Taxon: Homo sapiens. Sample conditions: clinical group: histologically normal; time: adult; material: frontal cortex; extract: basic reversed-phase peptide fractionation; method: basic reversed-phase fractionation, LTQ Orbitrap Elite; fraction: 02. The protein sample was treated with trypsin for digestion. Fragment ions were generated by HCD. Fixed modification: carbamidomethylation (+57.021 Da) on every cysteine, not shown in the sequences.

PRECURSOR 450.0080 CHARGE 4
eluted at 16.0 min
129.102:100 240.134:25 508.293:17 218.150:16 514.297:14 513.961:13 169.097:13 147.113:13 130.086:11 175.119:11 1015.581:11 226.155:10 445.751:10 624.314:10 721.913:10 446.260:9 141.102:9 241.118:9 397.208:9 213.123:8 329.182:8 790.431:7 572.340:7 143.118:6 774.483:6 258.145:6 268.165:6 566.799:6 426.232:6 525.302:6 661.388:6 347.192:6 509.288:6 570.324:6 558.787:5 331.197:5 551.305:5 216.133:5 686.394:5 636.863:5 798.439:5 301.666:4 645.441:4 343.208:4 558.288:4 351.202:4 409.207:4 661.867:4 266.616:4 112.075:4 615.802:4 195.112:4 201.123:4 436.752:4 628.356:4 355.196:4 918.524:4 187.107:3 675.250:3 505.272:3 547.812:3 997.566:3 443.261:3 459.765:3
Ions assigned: y1 +K at 147.113, y2 +A at 218.150, y3 +E at 347.192, y4 +V at 446.260, y6 +SK at 661.388, y6^2+ at 331.197, y7 +E at 790.431, y8 +K at 918.524, y8^2+ at 459.765, y9 +P at 1015.581, y9^2+ at 508.293, y10^2+ +K at 572.340, y11^2+ +E at 636.863, y12^2+ +V at 686.394, y13^2+ +A at 721.913, y14^3+ +P at 513.961, b2 +KE at 258.145, b3 +P at 355.196, b4 +A at 426.232, b5 +V at 525.302, y1-18 at 129.102, y1-17 at 130.086, y2-17 at 201.123, y3-18 at 329.182, y9-18 at 997.566, b2-18 at 240.134, b2-17 at 241.118, b3-18^2+ at 169.097, b4-17 at 409.207, precursor-17^4+ at 445.751, internal SK at 216.133, internal KP at 226.155, internal PAV at 268.165, internal EPAV at 397.208, internal PKESK at 570.324, y14^3+ M+1 at 514.297
Peptide candidates:
  KEPAVEKPKESKVEAK - high, 99%
Modifications: none | Formula: C79H137N21O26 | Monoisotopic mass: 1796.0044 Da | Precursor error: -0.8 ppm | Matched intensity: 74% | Source protein: Neurofilament heavy polypeptide (NEFH, P12036) | Residues whose order the peaks leave open: K1-E2, S11-K12